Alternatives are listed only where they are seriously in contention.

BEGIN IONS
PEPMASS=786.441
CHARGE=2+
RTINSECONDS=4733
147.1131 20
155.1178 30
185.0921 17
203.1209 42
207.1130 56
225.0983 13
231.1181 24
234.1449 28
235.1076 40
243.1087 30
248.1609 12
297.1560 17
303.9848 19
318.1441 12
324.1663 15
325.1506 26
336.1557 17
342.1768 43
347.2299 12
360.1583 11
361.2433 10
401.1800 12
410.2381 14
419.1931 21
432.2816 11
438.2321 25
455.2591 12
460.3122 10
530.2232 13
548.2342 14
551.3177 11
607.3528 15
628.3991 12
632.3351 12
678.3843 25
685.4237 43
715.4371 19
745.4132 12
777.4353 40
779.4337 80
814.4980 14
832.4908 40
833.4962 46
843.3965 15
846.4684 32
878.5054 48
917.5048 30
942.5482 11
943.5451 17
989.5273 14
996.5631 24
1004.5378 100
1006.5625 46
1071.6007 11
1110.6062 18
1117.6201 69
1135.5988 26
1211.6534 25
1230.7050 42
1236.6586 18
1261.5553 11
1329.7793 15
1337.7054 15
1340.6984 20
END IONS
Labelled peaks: 632.3351 (y6), 745.4132 (y7), 846.4684 (y8), 917.5048 (y9), 1004.5378 (y10), 1117.6201 (y11), 1230.7050 (y12), 1329.7793 (y13), 243.1087 (b2), 342.1768 (b3), 455.2591 (b4), 225.0983 (b2-H2O), 324.1663 (b3-H2O), 325.1506 (b3-NH3), 438.2321 (b4-NH3), 551.3177 (b5-NH3), 777.4353 (p-H2O²⁺)
Putative IDs:
1. QNVLLSATLTEGVAR (prob. 99%)
PTMs: none; Bonds covered: 8 of 14; Species: Bos taurus; Precursor neutral mass: 1570.867 Da
Likely interfering peptide: SFTTEQVTAM[Oxidation]LLSK, 2+, precursor 786.40. Ions: 147.1131 (y1), 234.1449 (y2), 235.1076 (b2), 336.1557 (b3), 347.2299 (y3), 460.3122 (y4), 678.3843 (y6), 779.4337 (y7), 878.5054 (y8), 1006.5625 (y9), 1135.5988 (y10), 1337.7054 (y12)

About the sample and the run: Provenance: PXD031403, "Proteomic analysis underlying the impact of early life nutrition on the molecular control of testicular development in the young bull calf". The specimen is from Bos taurus. Recorded for this sample: material: testes parenchyma. Proteolysis: trypsin. Acquisition: HCD on Q Exactive.